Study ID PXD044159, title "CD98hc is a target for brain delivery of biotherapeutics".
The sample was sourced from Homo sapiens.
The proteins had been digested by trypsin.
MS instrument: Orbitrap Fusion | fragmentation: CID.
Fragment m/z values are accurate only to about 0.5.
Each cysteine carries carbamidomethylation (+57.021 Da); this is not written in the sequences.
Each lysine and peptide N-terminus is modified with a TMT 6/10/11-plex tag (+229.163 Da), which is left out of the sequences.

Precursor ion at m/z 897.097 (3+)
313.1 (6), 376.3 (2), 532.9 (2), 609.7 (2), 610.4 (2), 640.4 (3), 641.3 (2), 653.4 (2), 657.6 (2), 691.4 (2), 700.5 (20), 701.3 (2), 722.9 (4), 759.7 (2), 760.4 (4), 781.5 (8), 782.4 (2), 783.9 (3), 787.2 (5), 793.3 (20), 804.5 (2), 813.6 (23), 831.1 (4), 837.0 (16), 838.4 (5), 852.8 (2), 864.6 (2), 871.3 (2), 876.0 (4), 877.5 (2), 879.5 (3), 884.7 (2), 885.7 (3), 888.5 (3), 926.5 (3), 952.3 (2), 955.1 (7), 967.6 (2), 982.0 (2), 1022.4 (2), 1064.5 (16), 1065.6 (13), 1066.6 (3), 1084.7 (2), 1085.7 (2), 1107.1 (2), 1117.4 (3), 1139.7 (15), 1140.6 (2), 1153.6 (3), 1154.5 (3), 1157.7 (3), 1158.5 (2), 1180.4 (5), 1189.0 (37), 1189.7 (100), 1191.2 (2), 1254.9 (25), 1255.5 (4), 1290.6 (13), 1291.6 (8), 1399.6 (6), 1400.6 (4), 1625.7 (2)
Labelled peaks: y2 at 313.1, y9 at 1117.4, y12 at 1399.6, y12²⁺ at 700.5, y14 at 1625.7, y14²⁺ at 813.6, y16²⁺ at 926.5, y17²⁺ at 955.1, b3 at 653.4, b4 at 781.5, b5 at 838.4, b7 at 1064.5, b9 at 1290.6, b11²⁺ at 722.9, b18²⁺ at 1139.7, b19²⁺ at 1189.0, b20²⁺ at 1254.9, b4+i at 782.4, b7+i at 1065.6, b9+i at 1291.6, y12+i at 1400.6
Top hit: FYLQGPEPEPGQGTEDRFVMY, probability 99%
Calculated mass: 2688.2733 Da; Bond coverage: 10 of 20; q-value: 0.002; Peptide ends: one end was not made by the enzyme